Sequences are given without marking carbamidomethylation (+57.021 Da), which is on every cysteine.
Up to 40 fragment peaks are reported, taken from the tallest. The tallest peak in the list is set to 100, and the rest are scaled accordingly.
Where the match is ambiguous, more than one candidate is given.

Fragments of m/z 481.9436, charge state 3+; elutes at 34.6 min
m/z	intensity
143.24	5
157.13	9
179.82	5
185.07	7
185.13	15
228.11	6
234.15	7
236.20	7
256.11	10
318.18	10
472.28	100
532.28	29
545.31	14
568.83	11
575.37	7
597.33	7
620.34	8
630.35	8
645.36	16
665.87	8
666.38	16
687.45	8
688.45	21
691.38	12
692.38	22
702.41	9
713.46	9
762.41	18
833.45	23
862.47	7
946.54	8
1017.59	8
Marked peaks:
m/z 157.13: a2+
m/z 185.13: b2+
m/z 620.34: y5+
m/z 630.35: y12++
m/z 665.87: y13++
m/z 691.38: y6+
m/z 762.41: y7+
m/z 833.45: y8+
m/z 946.54: y9+
Best candidate: LAEALLAAATN[Deamidated]TKR
Probability correct: 90%
PTMs: deamidation on N11; Monoisotopic mass: 1442.8093 Da; Error: -0.2 ppm; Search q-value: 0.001; Protein's organism: Ferrimicrobium acidiphilum; Precursor neutral mass: 1442.809 Da; Order taken from the database: E3-L5, T10-R14

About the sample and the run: Sample organism: Ferrimicrobium acidiphilum DSM 19497. Sample details: strain: DSM 19497; material: cells. Peptides were generated by digestion with trypsin. MS2 spectra: HCD, acquired on Orbitrap Fusion.